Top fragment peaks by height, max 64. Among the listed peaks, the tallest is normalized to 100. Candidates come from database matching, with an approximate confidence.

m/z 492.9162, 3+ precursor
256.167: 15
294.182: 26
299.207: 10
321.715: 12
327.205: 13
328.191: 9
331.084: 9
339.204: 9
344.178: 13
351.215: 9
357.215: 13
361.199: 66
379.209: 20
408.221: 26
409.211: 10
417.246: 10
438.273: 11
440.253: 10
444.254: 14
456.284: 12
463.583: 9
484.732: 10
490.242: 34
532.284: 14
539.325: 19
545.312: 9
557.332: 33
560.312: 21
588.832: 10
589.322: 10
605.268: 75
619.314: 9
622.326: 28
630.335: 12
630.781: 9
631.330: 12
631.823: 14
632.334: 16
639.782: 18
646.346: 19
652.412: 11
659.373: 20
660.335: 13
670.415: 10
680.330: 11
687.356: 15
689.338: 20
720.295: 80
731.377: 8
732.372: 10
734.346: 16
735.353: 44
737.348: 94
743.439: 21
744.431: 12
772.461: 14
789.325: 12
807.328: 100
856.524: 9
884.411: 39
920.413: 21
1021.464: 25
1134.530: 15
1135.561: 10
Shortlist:
- VDKLTLSDDEWR [99%]
PTMs: none | Formula: C64H101N17O23 | Calculated monoisotopic mass: 1475.7256 Da | Precursor mass error: +0.8 ppm | Share of listed intensity explained: 43% | Backbone bonds with an ion: 9 of 11 | Species: Myxococcus xanthus | Precursor neutral mass: 1475.727 Da
Fragment assignments: [(357.22, "internal DKL"), (361.20, "y2"), (438.27, "b4-H2O"), (456.28, "b4"), (490.24, "y3"), (539.33, "b5-H2O"), (557.33, "b5"), (605.27, "y4"), (631.82, "y10++"), (652.41, "b6-H2O"), (670.42, "b6"), (680.33, "y11-H2O++"), (689.34, "y11++"), (720.30, "y5"), (789.33, "y6-H2O"), (807.33, "y6"), (920.41, "y7"), (1021.46, "y8")]

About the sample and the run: This sample is of Myxococcus xanthus DK 1622 origin. Recorded for this sample: strain: DK1622 background; material: cells. Proteins were subjected to digestion with trypsin. Fragmentation by HCD; spectra measured on Orbitrap Exploris 480.